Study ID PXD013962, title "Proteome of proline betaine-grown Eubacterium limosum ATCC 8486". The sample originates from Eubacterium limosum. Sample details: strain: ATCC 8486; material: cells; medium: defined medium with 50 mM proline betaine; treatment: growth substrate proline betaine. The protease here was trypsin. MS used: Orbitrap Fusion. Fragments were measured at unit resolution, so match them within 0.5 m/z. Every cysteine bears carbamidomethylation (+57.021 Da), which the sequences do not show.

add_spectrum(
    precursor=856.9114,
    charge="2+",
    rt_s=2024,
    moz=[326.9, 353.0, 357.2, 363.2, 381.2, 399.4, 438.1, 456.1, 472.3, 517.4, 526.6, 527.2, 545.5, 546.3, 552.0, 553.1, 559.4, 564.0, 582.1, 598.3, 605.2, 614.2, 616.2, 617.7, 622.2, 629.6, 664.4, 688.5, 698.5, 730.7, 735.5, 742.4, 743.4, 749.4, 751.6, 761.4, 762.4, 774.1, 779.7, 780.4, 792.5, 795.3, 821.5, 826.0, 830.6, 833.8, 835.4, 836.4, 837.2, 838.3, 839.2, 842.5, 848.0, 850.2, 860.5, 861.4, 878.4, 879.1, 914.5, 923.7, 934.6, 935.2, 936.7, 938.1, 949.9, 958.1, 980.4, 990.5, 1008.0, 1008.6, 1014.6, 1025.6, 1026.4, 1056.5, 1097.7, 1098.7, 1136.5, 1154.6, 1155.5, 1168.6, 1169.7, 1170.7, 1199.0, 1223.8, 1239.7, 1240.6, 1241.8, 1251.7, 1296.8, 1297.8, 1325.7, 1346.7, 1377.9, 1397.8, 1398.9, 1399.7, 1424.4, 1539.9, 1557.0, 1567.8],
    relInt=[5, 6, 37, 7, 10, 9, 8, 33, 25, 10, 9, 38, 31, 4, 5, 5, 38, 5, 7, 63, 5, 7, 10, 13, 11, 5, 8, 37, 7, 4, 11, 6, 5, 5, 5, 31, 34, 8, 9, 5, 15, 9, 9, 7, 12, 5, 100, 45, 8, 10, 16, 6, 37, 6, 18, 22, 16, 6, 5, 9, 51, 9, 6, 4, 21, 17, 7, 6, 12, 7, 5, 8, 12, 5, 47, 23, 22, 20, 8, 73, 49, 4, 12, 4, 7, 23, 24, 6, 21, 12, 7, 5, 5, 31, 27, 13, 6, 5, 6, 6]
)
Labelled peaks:
357.2 → y3
472.3 → y4
559.4 → y5
688.5 → y6
835.4 → y7
934.6 → y8
1097.7 → y9
1168.6 → y10
1239.7 → y11
1296.8 → y12
1397.8 → y13
792.5 → y14²⁺
545.5 → b5
616.2 → b6
779.7 → b7
878.4 → b8
1025.6 → b9
1154.6 → b10
1241.8 → b11
399.4 → b3-H2O
527.2 → b5-H2O
598.3 → b6-H2O
761.4 → b7-H2O
860.5 → b8-H2O
1136.5 → b10-H2O
517.4 → a5
848.0 → precursor-H2O²⁺
836.4 → y7+i
1098.7 → y9+i
1155.5 → b10+i
1169.7 → y10+i
1297.8 → y12+i
1398.9 → y13+i
Peptide candidates:
#1 EWTGAAYVFESDPIK (confidence 0.99)
Modified residues: none | Explained intensity: 63% | Bond coverage: 12 of 14 | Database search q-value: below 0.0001 | Observed mass: 1711.808 Da | Order not shown by the fragments: P13-K15